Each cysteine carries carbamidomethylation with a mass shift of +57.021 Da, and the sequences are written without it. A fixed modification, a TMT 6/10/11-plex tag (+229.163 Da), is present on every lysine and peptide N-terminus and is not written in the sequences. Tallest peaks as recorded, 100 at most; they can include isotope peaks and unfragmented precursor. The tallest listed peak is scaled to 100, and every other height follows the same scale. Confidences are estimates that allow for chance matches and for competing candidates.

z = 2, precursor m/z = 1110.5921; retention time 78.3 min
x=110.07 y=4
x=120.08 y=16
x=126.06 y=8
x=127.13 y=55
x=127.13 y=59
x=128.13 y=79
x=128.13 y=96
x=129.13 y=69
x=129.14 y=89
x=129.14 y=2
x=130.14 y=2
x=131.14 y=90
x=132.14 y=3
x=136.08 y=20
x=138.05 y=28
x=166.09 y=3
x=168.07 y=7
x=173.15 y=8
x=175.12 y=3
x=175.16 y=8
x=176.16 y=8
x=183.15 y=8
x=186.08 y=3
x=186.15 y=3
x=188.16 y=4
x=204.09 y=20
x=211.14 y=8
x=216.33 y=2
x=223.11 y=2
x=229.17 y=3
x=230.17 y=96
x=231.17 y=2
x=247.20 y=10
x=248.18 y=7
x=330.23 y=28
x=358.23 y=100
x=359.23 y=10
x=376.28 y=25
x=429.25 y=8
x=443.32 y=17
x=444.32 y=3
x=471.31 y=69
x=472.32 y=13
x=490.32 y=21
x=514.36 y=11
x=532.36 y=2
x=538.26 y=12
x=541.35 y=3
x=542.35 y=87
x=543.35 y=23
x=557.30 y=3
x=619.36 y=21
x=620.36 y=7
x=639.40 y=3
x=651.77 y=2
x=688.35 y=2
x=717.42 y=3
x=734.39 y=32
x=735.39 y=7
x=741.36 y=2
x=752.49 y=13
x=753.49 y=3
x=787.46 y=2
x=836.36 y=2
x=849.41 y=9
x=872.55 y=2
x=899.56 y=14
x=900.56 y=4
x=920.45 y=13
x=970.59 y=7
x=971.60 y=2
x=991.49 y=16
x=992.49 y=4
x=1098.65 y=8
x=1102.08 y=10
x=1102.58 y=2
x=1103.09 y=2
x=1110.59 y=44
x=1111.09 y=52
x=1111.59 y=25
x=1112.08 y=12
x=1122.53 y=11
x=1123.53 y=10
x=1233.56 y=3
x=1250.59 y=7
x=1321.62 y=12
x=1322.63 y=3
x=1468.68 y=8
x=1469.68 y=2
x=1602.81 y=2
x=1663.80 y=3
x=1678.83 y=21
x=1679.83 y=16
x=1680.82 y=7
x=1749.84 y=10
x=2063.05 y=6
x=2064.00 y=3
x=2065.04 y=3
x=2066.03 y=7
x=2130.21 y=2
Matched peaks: 376.28 y1; 490.32 y2; 619.36 y3; 734.39 y4; 849.41 y5; 920.45 y6; 991.49 y7; 1122.53 y8; 1250.59 y9; 1321.62 y10; 1468.68 y11; 1678.83 y13; 358.23 b1; 471.31 b2; 542.35 b3; 639.40 b4; 752.49 b5; 899.56 b6; 970.59 b7; 1098.65 b8; 1233.56 y9-NH3; 330.23 a1; 443.32 a2; 514.36 a3; 1102.08 precursor-NH3 2+; 1110.59 precursor 2+; 183.15 int. PL-CO; 211.14 int. PL; 429.25 int. APLF; 557.30 int. PLFAQ; 120.08 imm(F); 230.17 intact tag; 127.13 tag reporter; 127.13 tag reporter; 128.13 tag reporter; 128.13 tag reporter; 129.13 tag reporter; 129.14 tag reporter; 129.14 tag reporter; 130.14 tag reporter; 131.14 tag reporter; 132.14 tag reporter M+1; 231.17 intact tag M+1; 359.23 b1 M+1; 444.32 a2 M+1; 472.32 b2 M+1; 543.35 b3 M+1; 620.36 y3 M+1; 735.39 y4 M+1; 753.49 b5 M+1; 900.56 b6 M+1; 992.49 y7 M+1; 1102.58 precursor-NH3 2+ M+1; 1103.09 precursor-NH3 2+ M+2; 1111.09 precursor 2+ M+1; 1111.59 precursor 2+ M+2; 1123.53 y8 M+1; 1322.63 y10 M+1; 1469.68 y11 M+1; 1679.83 y13 M+1; 1680.82 y13 M+2
Peptide matches: {"QIAPLFAQMAADDENK": "high"}
Calculated mass: 2219.1662 Da; Mass error: +1.6 ppm; Bonds covered: 15 of 15; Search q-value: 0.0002; Taxon: Oreochromis niloticus; Neutral mass: 2219.170 Da; Order taken from the database: none

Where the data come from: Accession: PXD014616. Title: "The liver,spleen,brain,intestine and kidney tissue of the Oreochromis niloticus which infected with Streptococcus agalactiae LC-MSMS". Source species: Oreochromis niloticus niloticus. Sample conditions: fraction: 10. enzyme=trypsin. Instrument = Q Exactive; fragmentation = HCD.